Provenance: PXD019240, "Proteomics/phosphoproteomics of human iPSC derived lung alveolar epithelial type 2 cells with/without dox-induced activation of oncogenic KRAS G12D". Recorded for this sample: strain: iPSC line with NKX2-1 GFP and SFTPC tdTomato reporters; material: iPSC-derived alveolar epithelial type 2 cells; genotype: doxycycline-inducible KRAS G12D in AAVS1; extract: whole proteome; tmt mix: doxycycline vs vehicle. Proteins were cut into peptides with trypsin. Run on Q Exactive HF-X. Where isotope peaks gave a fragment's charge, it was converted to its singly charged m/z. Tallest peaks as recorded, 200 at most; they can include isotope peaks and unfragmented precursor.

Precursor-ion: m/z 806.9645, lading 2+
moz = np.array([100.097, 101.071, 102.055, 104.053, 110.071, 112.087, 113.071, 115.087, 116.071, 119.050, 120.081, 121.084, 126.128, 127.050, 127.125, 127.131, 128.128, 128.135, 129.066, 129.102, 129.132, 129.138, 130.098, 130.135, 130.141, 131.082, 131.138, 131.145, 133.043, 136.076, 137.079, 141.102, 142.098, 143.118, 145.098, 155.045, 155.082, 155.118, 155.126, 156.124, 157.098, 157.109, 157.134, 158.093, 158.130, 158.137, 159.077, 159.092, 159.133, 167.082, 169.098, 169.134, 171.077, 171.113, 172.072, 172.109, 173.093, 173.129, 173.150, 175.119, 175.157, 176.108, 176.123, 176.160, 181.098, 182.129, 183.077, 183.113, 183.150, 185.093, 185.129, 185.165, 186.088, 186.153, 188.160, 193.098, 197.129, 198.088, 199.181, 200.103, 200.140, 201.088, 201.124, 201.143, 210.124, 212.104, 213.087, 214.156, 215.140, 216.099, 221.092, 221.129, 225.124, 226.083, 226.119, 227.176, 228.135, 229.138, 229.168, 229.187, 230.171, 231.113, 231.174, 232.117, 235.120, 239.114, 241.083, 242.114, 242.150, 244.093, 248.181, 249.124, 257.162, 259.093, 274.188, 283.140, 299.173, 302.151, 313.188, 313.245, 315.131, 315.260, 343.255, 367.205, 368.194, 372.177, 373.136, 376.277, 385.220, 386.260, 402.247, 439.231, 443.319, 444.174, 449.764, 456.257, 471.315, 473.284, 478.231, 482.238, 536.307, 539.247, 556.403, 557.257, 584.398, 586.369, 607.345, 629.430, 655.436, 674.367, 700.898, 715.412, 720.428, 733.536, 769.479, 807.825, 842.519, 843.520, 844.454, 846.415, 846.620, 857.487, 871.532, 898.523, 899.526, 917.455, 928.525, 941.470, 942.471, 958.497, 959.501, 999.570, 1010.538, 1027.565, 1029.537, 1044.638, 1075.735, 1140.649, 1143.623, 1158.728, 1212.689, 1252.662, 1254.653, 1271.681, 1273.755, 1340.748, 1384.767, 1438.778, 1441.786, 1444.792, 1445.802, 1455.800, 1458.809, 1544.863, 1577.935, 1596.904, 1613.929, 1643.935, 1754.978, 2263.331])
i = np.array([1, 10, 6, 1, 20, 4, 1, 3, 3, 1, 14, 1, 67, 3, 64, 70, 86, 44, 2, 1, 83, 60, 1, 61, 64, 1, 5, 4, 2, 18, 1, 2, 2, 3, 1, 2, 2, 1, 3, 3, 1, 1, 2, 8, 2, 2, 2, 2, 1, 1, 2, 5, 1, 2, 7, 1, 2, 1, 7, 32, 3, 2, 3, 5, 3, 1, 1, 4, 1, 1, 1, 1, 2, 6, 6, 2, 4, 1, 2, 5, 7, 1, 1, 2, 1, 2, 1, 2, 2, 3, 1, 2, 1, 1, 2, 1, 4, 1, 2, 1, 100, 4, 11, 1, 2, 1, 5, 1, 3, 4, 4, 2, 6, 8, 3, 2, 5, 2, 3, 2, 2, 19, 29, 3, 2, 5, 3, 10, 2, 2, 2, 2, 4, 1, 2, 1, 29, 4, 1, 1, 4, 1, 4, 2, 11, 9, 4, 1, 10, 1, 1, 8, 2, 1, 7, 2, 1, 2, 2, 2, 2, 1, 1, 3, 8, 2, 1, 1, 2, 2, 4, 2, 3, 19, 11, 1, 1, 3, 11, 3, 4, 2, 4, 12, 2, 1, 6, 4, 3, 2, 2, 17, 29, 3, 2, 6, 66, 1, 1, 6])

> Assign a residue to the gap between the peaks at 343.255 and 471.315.
Difference 128.060, in line with glutamine (Q) (residue mass 128.059).

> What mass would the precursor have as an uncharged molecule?
1611.914 Da, where the mass equals 2 times (m/z − 1.00728).

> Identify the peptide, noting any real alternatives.
(+229.16)-LQLANEEIAQVR
Conf.: very strong
Other contenders: none in contention

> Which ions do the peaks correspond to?
101.071: immonium Q, 102.055: immonium E, 112.087: immonium R-NH3, 126.128: reporter, 127.125: reporter, 127.131: reporter, 128.128: reporter, 128.135: reporter, 129.132: reporter, 129.138: reporter, 130.135: reporter, 130.141: reporter, 131.138: reporter, 131.145: reporter, 157.109: y1-H2O+, 158.093: y1-NH3+, 175.119: y1+, 176.123: y1+ iso1, 230.171: tag ion, 231.174: tag ion iso1, 257.162: y2-NH3+, 274.188: y2+, 299.173: internal LAN, 313.188: internal QLA, 315.131: internal ANE, 315.260: a1+, 343.255: b1+, 372.177: internal EEI, 373.136: internal NEE, 385.220: y3-NH3+, 402.247: y3+, 443.319: a2+, 444.174: internal ANEE, 456.257: y4-NH3+, 471.315: b2+, 473.284: y4+, 556.403: a3+, 584.398: b3+, 586.369: y5+, 655.436: b4+, 715.412: y6+, 769.479: b5+, 844.454: y7+, 898.523: b6+, 941.470: y8-NH3+, 958.497: y8+, 999.570: a7+, 1010.538: b7-NH3+, 1027.565: b7+, 1029.537: y9+, 1140.649: b8+, 1252.662: y11-H2O+

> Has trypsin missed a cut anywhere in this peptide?
Zero.

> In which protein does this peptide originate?
Transforming acidic coiled-coil-containing protein 3 (TACC3, Q9Y6A5), residues 775 to 786.

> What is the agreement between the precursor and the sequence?
theoretical_mz=806.9646; error=-0.2 ppm.